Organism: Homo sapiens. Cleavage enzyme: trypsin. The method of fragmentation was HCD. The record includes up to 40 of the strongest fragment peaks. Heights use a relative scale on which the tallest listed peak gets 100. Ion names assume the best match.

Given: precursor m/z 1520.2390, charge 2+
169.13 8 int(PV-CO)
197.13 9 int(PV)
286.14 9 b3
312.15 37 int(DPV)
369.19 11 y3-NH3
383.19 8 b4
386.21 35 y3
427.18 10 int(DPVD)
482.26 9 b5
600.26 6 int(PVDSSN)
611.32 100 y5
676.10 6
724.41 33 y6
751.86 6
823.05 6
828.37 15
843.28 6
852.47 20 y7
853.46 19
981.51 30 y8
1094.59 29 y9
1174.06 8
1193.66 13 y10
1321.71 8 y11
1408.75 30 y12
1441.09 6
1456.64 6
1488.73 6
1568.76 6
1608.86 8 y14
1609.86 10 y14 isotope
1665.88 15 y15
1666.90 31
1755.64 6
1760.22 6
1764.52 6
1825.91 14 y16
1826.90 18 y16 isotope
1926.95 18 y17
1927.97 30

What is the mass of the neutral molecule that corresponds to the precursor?
M = (m/z − 1.00728) × 2 = 3038.463 Da.

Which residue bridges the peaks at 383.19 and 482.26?
The match is valine (V): gap 99.07, residue mass 99.07.

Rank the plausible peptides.
VADPVDSSNLDTC[Carbamidomethyl]GSISQVIEQLPQPNR
Conf.: high, 99%
Lower-ranked matches: n/a

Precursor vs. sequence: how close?
Referenced to the computed m/z of 1520.2380, the error is +0.6 ppm.